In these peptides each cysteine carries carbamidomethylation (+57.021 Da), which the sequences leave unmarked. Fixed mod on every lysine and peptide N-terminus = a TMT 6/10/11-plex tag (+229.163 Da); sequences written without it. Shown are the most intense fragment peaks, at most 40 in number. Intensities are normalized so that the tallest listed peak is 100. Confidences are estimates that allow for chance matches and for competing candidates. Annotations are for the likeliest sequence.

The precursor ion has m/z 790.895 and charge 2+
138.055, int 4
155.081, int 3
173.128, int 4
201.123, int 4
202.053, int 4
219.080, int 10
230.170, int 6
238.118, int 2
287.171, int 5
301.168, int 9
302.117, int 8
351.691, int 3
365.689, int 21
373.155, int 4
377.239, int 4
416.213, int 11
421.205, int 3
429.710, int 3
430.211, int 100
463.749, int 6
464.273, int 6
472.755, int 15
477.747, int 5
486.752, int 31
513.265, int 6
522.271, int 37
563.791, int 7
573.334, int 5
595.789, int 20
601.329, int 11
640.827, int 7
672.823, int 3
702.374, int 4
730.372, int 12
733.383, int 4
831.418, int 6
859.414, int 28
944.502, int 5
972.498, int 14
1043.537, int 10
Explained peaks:
m/z 201.12: y2-H2O
m/z 219.08: int AM[+15.9949]
m/z 230.17: intact tag
m/z 377.24: b1
m/z 464.27: b2
m/z 477.75: b6-H2O^2
m/z 486.75: b6^2
m/z 513.27: b7-H2O^2
m/z 522.27: b7^2
m/z 573.33: a3
m/z 595.79: b8^2
m/z 601.33: b3
m/z 672.82: b10-H2O^2
m/z 702.37: a4
m/z 730.37: b4
m/z 831.42: a5
m/z 859.41: b5
m/z 944.50: a6
m/z 972.50: b6
m/z 1043.54: b7
ID: FSHEEIAM[+15.9949]ATVT
Confidence: 0.99
Alternative assignments: nothing close
Mods: oxidation on M8
Chemical formula: C66[13C]4H110N15[15N]O23S
Monoisotopic mass: 1579.7755 Da
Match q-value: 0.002
From protein: Fructose-bisphosphate aldolase A (ALDOA, P04075)
Observed mass: 1579.775 Da

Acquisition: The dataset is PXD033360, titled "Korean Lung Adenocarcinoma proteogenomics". Organism(s): Homo sapiens. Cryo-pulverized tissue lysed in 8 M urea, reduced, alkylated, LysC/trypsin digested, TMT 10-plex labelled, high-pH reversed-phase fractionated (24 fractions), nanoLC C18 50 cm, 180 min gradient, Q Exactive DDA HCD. Conditions of this sample: material: lung tissue; clinical group: never-smoker lung adenocarcinoma without EGFR or ALK alteration; extract: tryptic peptides, high-pH reversed-phase fraction, global proteome; fraction: 5. The protease here was trypsin. For these measurements the instrument was Q Exactive and fragmentation was done by HCD.